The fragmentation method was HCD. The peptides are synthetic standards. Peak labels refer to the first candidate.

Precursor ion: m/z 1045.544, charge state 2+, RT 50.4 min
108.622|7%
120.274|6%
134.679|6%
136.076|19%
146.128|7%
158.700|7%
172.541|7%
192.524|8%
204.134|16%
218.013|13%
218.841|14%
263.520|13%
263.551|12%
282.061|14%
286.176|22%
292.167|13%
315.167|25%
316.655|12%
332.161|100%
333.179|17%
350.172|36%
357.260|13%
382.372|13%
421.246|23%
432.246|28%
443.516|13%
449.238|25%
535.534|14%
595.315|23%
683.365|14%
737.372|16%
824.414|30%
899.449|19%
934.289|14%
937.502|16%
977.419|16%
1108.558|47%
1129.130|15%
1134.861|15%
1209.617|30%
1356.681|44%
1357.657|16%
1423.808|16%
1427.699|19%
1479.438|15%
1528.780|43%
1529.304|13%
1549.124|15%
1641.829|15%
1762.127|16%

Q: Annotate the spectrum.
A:
136.076,Imm-Y
204.134,y2
286.176,int. SVV
315.167,y3-H2O
332.161,b3-H2O
333.179,y3
350.172,b3
421.246,a4
432.246,y4
449.238,b4
595.315,y5
737.372,y7
824.414,y8
937.502,y9
1108.558,y11
1209.617,y12
1356.681,y13
1427.699,y14
1528.780,y15
1641.829,y16

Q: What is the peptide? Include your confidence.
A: YSVVITAFTGNISAAYVEGK
Confidence: 0.99

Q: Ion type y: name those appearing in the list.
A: y2, y3, y4, y5, y7, y8, y9, y11, y12, y13, y14, y15 and y16.